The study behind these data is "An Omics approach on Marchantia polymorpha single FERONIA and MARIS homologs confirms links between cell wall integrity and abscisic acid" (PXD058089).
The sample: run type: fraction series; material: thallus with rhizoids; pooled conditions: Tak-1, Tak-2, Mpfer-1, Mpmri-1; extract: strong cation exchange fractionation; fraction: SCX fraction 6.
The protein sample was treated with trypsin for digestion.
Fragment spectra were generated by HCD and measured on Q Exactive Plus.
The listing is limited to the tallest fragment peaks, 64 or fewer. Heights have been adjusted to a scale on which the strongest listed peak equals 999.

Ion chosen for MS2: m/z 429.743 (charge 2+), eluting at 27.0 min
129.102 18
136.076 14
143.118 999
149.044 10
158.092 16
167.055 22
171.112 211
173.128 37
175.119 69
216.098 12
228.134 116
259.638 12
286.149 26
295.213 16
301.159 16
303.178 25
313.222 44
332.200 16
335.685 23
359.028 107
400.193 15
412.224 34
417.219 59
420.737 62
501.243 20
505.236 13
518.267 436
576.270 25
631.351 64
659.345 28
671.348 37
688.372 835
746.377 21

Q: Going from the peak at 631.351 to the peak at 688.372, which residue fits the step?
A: Subtraction gives 57.021, which matches the residue mass of glycine (G) (57.021).

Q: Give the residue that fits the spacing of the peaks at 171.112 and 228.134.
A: Peak-to-peak difference 57.022; matches glycine (G), residue mass 57.021.

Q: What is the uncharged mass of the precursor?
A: The m/z less the proton mass (1.00728), all multiplied by 2, is 857.471 Da.

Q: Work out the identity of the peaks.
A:
mz,ion
143.118,a2
158.092,y1-NH3
171.112,b2
175.119,y1
216.098,int TN
228.134,b3
259.638,y4^2+
286.149,y2-NH3
303.178,y2
335.685,y6-H2O^2+
400.193,y3-NH3
417.219,y3
420.737,precursor-H2O^2+
501.243,y4-NH3
518.267,y4
631.351,y5
671.348,y6-NH3
688.372,y6

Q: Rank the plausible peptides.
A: GIGITNQR
ID confidence: confident, 99%

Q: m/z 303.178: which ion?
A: m/z 303.178 = y2; the last 2 residues (QR), charge 1+.

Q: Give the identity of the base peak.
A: That peak, m/z 143.118, is a2: the first 2 residues (GI), charge 1+, minus CO.

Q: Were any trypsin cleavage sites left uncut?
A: None were missed.

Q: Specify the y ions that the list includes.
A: y1, y2, y3, y4, y5 and y6.